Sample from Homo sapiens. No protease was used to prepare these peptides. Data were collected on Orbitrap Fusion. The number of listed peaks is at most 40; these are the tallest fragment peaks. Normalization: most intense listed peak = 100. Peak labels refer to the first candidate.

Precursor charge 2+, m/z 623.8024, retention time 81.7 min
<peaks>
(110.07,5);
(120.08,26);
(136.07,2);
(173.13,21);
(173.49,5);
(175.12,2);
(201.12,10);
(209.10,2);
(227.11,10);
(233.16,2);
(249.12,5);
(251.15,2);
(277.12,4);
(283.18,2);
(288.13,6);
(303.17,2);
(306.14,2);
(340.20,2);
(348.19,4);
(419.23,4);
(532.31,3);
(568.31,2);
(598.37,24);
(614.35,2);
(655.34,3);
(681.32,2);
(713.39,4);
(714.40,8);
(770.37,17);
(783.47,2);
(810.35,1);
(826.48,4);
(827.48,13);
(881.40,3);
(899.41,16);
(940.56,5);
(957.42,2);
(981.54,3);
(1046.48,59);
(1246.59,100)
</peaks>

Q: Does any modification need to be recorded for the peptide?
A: No, none.

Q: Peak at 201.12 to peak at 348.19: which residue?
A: The observed gap, 147.07, agrees with the residue mass of phenylalanine (F), 147.07.

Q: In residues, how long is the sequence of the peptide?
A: The peptide has 11 residues.

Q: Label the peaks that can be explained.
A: 227.11 y2, 340.20 y3, 568.31 y5, 655.34 y6, 770.37 y7, 899.41 y8, 1046.48 y9, 201.12 b2, 348.19 b3, 209.10 y2-H2O, 881.40 y8-H2O, 173.13 a2, 1246.59 prec, 249.12 int FE-CO, 251.15 int LH, 277.12 int FE, 110.07 H immonium, 120.08 F immonium

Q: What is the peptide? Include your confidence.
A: SLFEDSDLLHA
Certainty: 99%

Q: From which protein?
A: Zinc finger protein 892 (ZNF892, A0A087WUV0), residues 8 to 18.

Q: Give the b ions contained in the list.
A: b2 and b3.

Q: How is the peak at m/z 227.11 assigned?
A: The annotation at m/z 227.11 is y2, which stands for the last 2 residues (HA), charge 1+.

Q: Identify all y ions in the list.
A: y2, y3, y5, y6, y7, y8 and y9.